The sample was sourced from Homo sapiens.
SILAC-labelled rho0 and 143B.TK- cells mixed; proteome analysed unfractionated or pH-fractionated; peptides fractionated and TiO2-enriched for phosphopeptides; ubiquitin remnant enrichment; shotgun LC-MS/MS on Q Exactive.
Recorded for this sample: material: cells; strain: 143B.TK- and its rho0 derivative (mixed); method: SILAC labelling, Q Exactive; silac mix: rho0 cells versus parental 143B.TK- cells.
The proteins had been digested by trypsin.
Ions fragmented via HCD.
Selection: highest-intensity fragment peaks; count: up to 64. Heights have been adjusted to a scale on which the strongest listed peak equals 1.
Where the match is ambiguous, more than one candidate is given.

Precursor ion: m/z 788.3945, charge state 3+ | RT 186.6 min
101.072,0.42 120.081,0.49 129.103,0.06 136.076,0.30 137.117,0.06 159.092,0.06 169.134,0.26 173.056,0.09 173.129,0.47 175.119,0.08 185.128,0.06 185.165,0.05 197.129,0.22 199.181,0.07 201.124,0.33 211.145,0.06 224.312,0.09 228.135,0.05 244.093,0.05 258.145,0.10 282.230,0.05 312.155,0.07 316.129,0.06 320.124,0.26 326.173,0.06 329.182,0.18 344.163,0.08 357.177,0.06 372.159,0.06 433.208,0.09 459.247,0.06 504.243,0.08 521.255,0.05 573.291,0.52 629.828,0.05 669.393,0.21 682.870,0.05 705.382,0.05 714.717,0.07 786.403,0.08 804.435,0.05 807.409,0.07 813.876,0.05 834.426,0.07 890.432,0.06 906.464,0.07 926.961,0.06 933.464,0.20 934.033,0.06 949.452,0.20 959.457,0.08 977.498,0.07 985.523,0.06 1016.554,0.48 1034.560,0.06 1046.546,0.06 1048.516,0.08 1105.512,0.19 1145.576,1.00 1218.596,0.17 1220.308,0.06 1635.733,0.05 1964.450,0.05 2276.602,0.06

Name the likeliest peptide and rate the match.
(carb)-EFLAKEESQIPVDEVFFHR
Certainty: confident

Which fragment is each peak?
101.072,imm. Q
120.081,imm. F
169.134,PV-CO internal
173.056,b1
175.119,y1
185.128,LA internal
197.129,PV internal
211.145,IP internal
258.145,KE internal
312.155,PVD internal
320.124,b2
329.182,AKE internal
433.208,b3
459.247,y3
504.243,b4
573.291,y9++
629.828,y10++
705.382,y5
834.426,y6
890.432,b7
949.452,y7
959.457,b8-H2O
1048.516,y8
1105.512,b9
1145.576,y9
1218.596,b10

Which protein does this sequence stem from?
CCAAT/enhancer-binding protein zeta (CEBPZ, Q03701), residues 798 to 816.

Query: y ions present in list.
y1, y3, y5, y6, y7, y8, y9 and y10.

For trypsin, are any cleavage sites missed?
1 altogether: after K5.